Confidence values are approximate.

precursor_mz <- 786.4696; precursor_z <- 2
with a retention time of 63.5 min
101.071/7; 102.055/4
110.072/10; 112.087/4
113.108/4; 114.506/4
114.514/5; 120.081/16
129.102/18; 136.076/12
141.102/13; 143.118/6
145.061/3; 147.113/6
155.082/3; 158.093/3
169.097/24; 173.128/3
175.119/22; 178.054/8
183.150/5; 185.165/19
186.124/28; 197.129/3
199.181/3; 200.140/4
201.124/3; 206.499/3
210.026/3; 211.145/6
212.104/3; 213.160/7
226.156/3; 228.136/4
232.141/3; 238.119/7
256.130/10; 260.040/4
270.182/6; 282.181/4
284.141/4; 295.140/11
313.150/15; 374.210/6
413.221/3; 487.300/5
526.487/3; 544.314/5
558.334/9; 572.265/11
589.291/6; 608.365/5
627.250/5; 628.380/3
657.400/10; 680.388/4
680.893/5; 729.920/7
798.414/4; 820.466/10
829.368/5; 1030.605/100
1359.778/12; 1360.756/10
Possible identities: {"IVGSK(cam)PLYVALAQR": "leaning, 75%"}
Neutral mass: 1570.925 Da
Peak annotations:
101.071/7 imm. Q; 102.055/4 unknown
110.072/10 unknown; 112.087/4 imm. R-NH3
113.108/4 unknown; 114.506/4 unknown
114.514/5 unknown; 120.081/16 unknown
129.102/18 unknown; 136.076/12 imm. Y
141.102/13 unknown; 143.118/6 unknown
145.061/3 internal-GS; 147.113/6 unknown
155.082/3 unknown; 158.093/3 y1-NH3+
169.097/24 unknown; 173.128/3 unknown
175.119/22 y1+; 178.054/8 unknown
183.150/5 internal-PL-CO; 185.165/19 a2+
186.124/28 unknown; 197.129/3 unknown
199.181/3 unknown; 200.140/4 unknown
201.124/3 unknown; 206.499/3 unknown
210.026/3 unknown; 211.145/6 internal-PL
212.104/3 unknown; 213.160/7 b2+
226.156/3 unknown; 228.136/4 unknown
232.141/3 unknown; 238.119/7 unknown
256.130/10 unknown; 260.040/4 unknown
270.182/6 b3+; 282.181/4 unknown
284.141/4 unknown; 295.140/11 unknown
313.150/15 unknown; 374.210/6 y3+
413.221/3 unknown; 487.300/5 y4+
526.487/3 unknown; 544.314/5 internal-PLYVA
558.334/9 y5+; 572.265/11 unknown
589.291/6 unknown; 608.365/5 y10++
627.250/5 unknown; 628.380/3 unknown
657.400/10 y6+; 680.388/4 y12++
680.893/5 y12++ isotope; 729.920/7 y13++
798.414/4 unknown; 820.466/10 y7+
829.368/5 unknown; 1030.605/100 y9+
1359.778/12 y12+; 1360.756/10 unknown

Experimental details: Organisms in this study: Escherichia coli and Homo sapiens. Conditions of this sample: strain: HEK-293; material: cells; method: Q Exactive, data-dependent HCD, unlabeled. Digestion was done with trypsin. These are HCD spectra.